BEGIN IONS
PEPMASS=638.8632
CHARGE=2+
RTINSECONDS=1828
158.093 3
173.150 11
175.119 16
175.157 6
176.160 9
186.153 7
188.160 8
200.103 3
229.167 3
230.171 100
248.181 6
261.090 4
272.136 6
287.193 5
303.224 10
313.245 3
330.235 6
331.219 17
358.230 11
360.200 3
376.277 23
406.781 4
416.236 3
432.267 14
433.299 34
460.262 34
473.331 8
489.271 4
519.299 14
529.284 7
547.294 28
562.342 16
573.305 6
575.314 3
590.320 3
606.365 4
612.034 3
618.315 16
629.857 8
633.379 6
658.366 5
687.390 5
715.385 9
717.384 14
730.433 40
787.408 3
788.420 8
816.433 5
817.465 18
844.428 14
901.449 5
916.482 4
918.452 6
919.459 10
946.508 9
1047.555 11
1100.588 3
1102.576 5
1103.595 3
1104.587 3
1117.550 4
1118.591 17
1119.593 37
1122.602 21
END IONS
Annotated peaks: [(376.28, "y1 +K[TMT6plex]"), (433.30, "y2 +G"), (562.34, "y3 +E"), (633.38, "y4 +A"), (730.43, "y5 +P"), (817.47, "y6 +S"), (946.51, "y7 +E"), (331.22, "b1 +[TMT6plex]-T"), (460.26, "b2 +E"), (547.29, "b3 +S"), (715.39, "b5 +PA"), (844.43, "b6 +E"), (901.45, "b7 +G"), (529.28, "b3-H2O"), (303.22, "a1"), (432.27, "a2"), (519.30, "a3"), (687.39, "a5"), (816.43, "a6"), (629.86, "precursor-H2O^2+"), (230.17, "cleaved tag")]
First choice: [TMT6plex]-TESPAEGK[TMT6plex]
Match confidence: very strong, 99%
Formula: C49[13C]8H95N11[15N]2O19 | Precursor error: +3.3 ppm | Backbone bonds with an ion: 7 of 7 | Neutral mass: 1275.712 Da
Likely also present: [TMT6plex]-QMEVAQANR, charge 2, m/z 638.34; its peaks: y1 175.12, y3 360.20, b2 489.27, b3 618.32, y6 658.37, b4 717.38, y7 787.41, b5 788.42, b6 916.48, y8 918.45

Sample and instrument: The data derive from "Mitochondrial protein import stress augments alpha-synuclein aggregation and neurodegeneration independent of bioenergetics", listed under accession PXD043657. Organism: Mus musculus. Sample details: material: spinal cord, Triton X-100 insoluble fraction; extract: 0.5% Triton X-100 insoluble fraction. Protease for the digest: trypsin. Instrument for these spectra: Orbitrap Fusion Lumos.